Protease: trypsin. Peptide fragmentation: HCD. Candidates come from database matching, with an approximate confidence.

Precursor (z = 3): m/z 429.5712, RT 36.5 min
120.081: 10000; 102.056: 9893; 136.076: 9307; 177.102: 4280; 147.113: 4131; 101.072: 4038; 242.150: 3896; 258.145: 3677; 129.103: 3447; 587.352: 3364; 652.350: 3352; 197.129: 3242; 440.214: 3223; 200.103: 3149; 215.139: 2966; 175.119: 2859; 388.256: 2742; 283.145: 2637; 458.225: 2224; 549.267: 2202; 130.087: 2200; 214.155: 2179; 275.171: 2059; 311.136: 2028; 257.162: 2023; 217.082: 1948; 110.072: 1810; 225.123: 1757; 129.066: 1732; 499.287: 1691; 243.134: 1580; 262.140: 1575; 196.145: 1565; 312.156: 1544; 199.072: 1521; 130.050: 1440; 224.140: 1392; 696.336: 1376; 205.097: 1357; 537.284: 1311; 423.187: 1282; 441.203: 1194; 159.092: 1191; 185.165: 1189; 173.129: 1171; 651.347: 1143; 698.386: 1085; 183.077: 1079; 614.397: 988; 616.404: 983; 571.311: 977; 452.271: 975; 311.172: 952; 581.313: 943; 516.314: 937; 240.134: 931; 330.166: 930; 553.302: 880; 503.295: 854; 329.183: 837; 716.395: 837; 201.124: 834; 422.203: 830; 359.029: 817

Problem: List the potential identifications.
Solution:
* QLSELEAQIQK: 99%

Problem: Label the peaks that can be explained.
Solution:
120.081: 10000 n/a; 102.056: 9893 E immonium; 136.076: 9307 n/a; 177.102: 4280 n/a; 147.113: 4131 y1; 101.072: 4038 a1; 242.150: 3896 b2; 258.145: 3677 y2-NH3; 129.103: 3447 y1-H2O; 587.352: 3364 y5; 652.350: 3352 n/a; 197.129: 3242 n/a; 440.214: 3223 b4-H2O; 200.103: 3149 n/a; 215.139: 2966 n/a; 175.119: 2859 n/a; 388.256: 2742 y3; 283.145: 2637 n/a; 458.225: 2224 b4; 549.267: 2202 n/a; 130.087: 2200 y1-NH3; 214.155: 2179 a2; 275.171: 2059 y2; 311.136: 2028 n/a; 257.162: 2023 y2-H2O; 217.082: 1948 n/a; 110.072: 1810 n/a; 225.123: 1757 b2-NH3; 129.066: 1732 n/a; 499.287: 1691 y4-NH3; 243.134: 1580 n/a; 262.140: 1575 n/a; 196.145: 1565 n/a; 312.156: 1544 b3-NH3; 199.072: 1521 n/a; 130.050: 1440 n/a; 224.140: 1392 b2-H2O; 696.336: 1376 n/a; 205.097: 1357 n/a; 537.284: 1311 n/a; 423.187: 1282 n/a; 441.203: 1194 b4-NH3; 159.092: 1191 n/a; 185.165: 1189 n/a; 173.129: 1171 n/a; 651.347: 1143 n/a; 698.386: 1085 y6-H2O; 183.077: 1079 n/a; 614.397: 988 n/a; 616.404: 983 n/a; 571.311: 977 b5; 452.271: 975 n/a; 311.172: 952 b3-H2O; 581.313: 943 n/a; 516.314: 937 y4; 240.134: 931 n/a; 330.166: 930 int LSE; 553.302: 880 b5-H2O; 503.295: 854 n/a; 329.183: 837 b3; 716.395: 837 y6; 201.124: 834 n/a; 422.203: 830 n/a; 359.029: 817 n/a